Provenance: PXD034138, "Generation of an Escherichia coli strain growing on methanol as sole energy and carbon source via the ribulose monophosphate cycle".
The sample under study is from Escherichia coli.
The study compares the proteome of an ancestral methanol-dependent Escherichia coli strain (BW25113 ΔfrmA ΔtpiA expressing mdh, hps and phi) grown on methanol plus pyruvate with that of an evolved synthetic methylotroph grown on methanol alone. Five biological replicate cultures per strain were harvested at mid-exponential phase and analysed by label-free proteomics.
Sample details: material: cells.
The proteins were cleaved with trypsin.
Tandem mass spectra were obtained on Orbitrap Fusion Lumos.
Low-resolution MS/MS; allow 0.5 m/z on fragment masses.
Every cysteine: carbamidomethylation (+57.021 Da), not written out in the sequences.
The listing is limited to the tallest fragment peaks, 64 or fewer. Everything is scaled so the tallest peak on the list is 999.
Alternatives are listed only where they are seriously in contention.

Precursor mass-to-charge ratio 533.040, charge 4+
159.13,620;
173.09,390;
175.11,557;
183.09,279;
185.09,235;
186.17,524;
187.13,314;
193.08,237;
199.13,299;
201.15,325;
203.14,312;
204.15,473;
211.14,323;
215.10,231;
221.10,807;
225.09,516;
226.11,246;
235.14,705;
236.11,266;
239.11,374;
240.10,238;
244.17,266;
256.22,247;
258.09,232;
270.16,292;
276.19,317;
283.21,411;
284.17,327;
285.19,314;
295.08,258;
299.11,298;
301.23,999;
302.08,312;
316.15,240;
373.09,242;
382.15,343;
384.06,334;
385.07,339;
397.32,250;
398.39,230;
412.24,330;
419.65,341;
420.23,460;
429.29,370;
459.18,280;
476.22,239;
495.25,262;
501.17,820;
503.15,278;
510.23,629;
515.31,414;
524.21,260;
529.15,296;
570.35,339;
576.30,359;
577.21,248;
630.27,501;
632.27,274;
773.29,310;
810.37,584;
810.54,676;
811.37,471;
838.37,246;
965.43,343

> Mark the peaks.
301.23 [y3], 810.54 [y7], 159.13 [b2], 186.17 [y2-H2O], 630.27 [b6], 204.15 [y2], 420.23 [y11^3+], 283.21 [y3-H2O], 429.29 [y4], 576.30 [y5], 316.15 [b6^2+], 215.10 [y4^2+]

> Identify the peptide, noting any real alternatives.
TGDKVELEGKYVPHFKPGK
Match confidence: high, 99%

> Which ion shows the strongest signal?
m/z 301.23 represents y3, namely the last 3 residues (PGK), charge 1+.